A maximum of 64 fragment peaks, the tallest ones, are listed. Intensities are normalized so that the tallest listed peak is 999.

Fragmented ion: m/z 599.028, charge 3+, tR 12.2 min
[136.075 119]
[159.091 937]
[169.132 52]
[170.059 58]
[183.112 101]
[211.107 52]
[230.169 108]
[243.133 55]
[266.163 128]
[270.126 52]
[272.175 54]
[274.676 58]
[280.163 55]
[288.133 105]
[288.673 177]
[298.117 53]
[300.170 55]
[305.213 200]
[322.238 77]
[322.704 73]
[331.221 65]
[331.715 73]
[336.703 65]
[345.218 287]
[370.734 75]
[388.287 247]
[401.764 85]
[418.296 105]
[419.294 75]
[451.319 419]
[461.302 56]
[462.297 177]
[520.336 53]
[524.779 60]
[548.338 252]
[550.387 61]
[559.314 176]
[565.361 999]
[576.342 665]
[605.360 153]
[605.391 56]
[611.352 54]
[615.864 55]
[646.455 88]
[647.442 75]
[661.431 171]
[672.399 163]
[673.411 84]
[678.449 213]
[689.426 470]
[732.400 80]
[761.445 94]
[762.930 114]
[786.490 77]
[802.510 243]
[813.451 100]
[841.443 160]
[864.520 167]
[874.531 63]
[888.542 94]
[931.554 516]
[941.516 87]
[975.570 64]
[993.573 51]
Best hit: [TMTpro]-R[Deamidated]NLIEWLNK[TMTpro]
Confidence in the match: 0.75
Also possible: [TMTpro]-RN[Deamidated]LIEWLNK[TMTpro] - 0.10
The doubt is over which residue is modified.
Protein match: Carboxymethylenebutenolidase homolog (CMBL, Q96DG6)
Measured neutral mass: 1794.062 Da
Fragment assignments, assuming the first: imm(W) at 159.091 | internal-IE at 243.133 | internal-WL-CO at 272.175 | y_2-NH3++ at 274.676 | b_2-NH3++ at 280.163 | b_2++ at 288.673 | internal-WL at 300.170 | intact tag at 305.213 | b_3-NH3++ at 336.703 | b_3++ at 345.218 | b_4++ at 401.764 | y_1 at 451.319 | b_1 at 462.297 | a_2 at 548.338 | b_6++ at 559.314 | y_2 at 565.361 | b_2 at 576.342 | b_7++ at 615.864 | a_3 at 661.431 | b_3-NH3 at 672.399 | y_3 at 678.449 | b_3 at 689.426 | b_4 at 802.510 | y_4 at 864.520 | b_5 at 931.554 | y_5-H2O at 975.570 | y_5 at 993.573

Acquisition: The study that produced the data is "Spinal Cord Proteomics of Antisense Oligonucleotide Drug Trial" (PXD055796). In terms of species, the sample is from Homo sapiens. Conditions of this sample: run type: fraction series; material: spinal cord tissue; extract: high-pH reversed-phase peptide fraction; fraction: 28. Cleavage enzyme: trypsin. Instrument: Orbitrap Astral; fragmentation: HCD.